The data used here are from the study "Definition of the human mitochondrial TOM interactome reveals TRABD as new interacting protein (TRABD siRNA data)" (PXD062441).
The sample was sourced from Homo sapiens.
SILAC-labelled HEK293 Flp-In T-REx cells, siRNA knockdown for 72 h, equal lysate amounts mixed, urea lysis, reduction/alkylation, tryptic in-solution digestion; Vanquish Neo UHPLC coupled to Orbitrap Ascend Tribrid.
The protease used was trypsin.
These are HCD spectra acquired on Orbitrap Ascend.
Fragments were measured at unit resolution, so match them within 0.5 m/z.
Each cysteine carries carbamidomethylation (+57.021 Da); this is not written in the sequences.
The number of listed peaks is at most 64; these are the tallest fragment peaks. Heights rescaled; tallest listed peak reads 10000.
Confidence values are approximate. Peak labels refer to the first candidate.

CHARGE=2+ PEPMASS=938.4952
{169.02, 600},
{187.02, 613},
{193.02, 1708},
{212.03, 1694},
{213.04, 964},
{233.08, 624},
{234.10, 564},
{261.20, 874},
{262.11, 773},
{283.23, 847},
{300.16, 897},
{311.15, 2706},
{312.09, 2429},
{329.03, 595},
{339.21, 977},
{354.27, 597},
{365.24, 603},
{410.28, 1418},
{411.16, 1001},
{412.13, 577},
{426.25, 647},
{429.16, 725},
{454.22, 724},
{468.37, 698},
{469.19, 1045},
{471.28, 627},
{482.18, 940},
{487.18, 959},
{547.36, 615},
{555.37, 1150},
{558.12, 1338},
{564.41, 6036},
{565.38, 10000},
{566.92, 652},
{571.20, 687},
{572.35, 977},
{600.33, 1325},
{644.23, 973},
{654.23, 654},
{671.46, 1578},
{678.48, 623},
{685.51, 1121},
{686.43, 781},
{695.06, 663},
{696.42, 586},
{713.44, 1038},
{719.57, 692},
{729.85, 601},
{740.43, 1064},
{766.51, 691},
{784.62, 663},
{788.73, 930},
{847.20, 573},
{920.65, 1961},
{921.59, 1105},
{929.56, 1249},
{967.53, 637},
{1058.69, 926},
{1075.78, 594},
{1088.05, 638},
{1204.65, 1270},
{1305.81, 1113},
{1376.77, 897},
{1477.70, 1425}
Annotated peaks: 339.21: y3, 454.22: y4, 719.57: y6, 1075.78: y9, 1204.65: y10, 1305.81: y11, 1376.77: y12, 1477.70: y13, 187.02: b2, 300.16: b3, 571.20: b6, 565.38: y5-18, 169.02: b2-18, 482.18: b5-18, 654.23: b7-18, 644.23: a7 or y11-18^2+, 1058.69: b10 or y9-17
Sequences that fit:
  EGIVTATEQEVK(+8.01)EDIAK(+8.01), secure, 99%
PTMs: a heavy SILAC label on K12 and a heavy SILAC label on K17
Calculated monoisotopic mass: 1874.9808 Da
Mass error: -2.6 ppm
Explained intensity: 32%
Backbone bonds with an ion: 10 of 16